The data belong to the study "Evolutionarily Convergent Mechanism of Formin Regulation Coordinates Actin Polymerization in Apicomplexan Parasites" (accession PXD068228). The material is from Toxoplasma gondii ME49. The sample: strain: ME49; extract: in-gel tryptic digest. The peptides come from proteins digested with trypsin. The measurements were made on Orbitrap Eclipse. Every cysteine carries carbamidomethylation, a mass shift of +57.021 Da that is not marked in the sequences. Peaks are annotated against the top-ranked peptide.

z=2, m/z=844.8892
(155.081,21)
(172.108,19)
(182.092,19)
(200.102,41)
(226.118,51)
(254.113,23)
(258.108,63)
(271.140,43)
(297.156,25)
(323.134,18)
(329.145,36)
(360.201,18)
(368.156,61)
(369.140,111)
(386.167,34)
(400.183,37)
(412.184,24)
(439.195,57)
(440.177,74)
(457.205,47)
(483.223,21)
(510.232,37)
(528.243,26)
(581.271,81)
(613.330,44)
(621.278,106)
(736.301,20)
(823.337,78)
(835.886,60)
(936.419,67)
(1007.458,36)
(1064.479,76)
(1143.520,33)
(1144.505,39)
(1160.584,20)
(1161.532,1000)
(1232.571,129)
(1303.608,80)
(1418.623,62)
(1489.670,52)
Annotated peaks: 155.081 is int. PG; 172.108 is a2; 182.092 is b2-H2O; 200.102 is b2; 226.118 is int. APG; 254.113 is b3-NH3; 258.108 is int. AAD; 271.140 is b3; 297.156 is int. AAPG; 329.145 is int. AADA; 360.201 is y4; 368.156 is b4-H2O; 369.140 is b4-NH3; 386.167 is b4; 439.195 is b5-H2O; 440.177 is b5-NH3; 457.205 is b5; 510.232 is b6-H2O; 528.243 is b6; 581.271 is y12²⁺; 621.278 is y6; 736.301 is y7; 823.337 is y8; 835.886 is prec-H2O²⁺; 936.419 is y9; 1007.458 is y10; 1064.479 is y11; 1143.520 is y12-H2O; 1144.505 is y12-NH3; 1161.532 is y12; 1232.571 is y13; 1303.608 is y14; 1418.623 is y15; 1489.670 is y16
Best match: QAADAAPGALSDCTGGAR
Certainty: 0.99
Formula: C66H109N23O27S | Calculated mass: 1687.7584 Da | Intensity explained: 94% | Bond coverage: 12 of 17 | Protein match: Uncharacterized protein (TGME49_228150, S8F1C5) | Taxon: Toxoplasma gondii | Residues whose order the peaks leave open: Q1-A2, C13-T14, G15-R18